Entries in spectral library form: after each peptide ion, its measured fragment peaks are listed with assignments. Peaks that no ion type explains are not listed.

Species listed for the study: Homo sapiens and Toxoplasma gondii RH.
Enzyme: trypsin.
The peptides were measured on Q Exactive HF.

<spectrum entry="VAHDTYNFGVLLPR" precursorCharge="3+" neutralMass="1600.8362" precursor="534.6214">
<data>
<Peak mz="120.081" intensity="43" label="imm F"/>
<Peak mz="136.076" intensity="39" label="imm Y"/>
<Peak mz="175.119" intensity="15" label="y1"/>
<Peak mz="255.145" intensity="14" label="y2-NH3"/>
<Peak mz="272.172" intensity="16" label="y2"/>
<Peak mz="385.256" intensity="17" label="y3"/>
<Peak mz="423.197" intensity="12" label="b4"/>
<Peak mz="498.341" intensity="100" label="y4"/>
<Peak mz="597.411" intensity="28" label="y5"/>
<Peak mz="654.429" intensity="75" label="y6"/>
<Peak mz="687.313" intensity="20" label="b6"/>
<Peak mz="801.351" intensity="34" label="b7"/>
<Peak mz="1005.443" intensity="43" label="b9"/>
</data>
</spectrum>
P(correct): 0.99